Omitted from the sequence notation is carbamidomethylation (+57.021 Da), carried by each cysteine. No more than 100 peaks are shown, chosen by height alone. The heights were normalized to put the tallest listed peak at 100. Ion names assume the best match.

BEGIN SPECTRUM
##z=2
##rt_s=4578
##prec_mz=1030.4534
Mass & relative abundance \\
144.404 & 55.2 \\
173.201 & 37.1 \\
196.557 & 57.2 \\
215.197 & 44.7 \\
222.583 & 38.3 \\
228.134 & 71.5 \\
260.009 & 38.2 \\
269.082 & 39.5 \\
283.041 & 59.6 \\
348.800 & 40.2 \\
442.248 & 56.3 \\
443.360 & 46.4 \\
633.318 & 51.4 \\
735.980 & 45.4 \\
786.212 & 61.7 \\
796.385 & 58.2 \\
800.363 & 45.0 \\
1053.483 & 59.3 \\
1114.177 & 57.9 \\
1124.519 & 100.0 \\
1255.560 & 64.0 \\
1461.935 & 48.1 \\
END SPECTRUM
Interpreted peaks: 633.318: y(6) | 796.385: y(7) | 1053.483: y(9) | 1124.519: y(10) | 1255.560: y(11) | 228.134: b(2)
Top hit: NLDGYNQMAEQYNEAATK
ID confidence: 90%
Other contenders: nothing close
Formula: C86H130N24O33S
Theoretical neutral mass: 2058.8953 Da
Explained intensity: 34%
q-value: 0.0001
Protein match: Coiled-coil-helix-coiled-coil-helix domain containing 6b (chchd6, A0A671XLW3)
Neutral mass: 2058.892 Da
Order taken from the database: N1-L2, D3-Q7, E10-Q11, N13-K18

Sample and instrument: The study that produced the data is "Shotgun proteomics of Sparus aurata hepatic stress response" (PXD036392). Material from Sparus aurata was analysed. Conditions of this sample: material: liver; trial: net handling; time: 45 days. Proteolytic enzyme: trypsin. Instrument of acquisition: Q Exactive.